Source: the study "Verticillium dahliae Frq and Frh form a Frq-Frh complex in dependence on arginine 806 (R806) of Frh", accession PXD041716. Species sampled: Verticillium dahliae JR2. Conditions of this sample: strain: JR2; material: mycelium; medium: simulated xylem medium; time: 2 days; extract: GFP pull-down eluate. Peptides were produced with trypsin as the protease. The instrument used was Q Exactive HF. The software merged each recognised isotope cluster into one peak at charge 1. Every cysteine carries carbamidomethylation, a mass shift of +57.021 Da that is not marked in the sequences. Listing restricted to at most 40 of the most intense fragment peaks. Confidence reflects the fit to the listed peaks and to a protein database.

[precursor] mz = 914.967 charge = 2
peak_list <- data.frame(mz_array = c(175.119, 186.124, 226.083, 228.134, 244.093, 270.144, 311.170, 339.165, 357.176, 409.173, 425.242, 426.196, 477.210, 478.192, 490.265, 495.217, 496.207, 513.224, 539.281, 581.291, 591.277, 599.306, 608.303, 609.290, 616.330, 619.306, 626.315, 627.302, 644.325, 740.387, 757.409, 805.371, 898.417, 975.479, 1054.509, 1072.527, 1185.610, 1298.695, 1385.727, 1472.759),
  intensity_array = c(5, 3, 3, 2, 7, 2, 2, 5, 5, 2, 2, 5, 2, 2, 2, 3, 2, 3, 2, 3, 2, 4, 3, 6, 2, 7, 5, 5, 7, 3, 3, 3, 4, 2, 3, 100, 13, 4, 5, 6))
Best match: ENLSSLIPGLADETVDR
Chance of being right: 99%
Calculated monoisotopic mass: 1827.9214 Da; Matched intensity: 81%; Bond coverage: 11 of 16; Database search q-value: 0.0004; Protein: Nucleolar protein 58 (BJF96_g482, A0A2J8EIN3)
Fragment assignments: 175.119 y1+; 226.083 b2-H2O+; 228.134 int. NL; 244.093 b2+; 339.165 b3-H2O+; 357.176 b3+; 426.196 b4-H2O+; 490.265 y4+; 616.330 a6+; 619.306 y5+; 626.315 b6-H2O+; 627.302 b6-NH3+; 644.325 b6+; 740.387 b7-NH3+; 757.409 b7+; 805.371 y7+; 975.479 y9+; 1054.509 y10-H2O+; 1072.527 y10+; 1185.610 y11+; 1298.695 y12+; 1385.727 y13+; 1472.759 y14+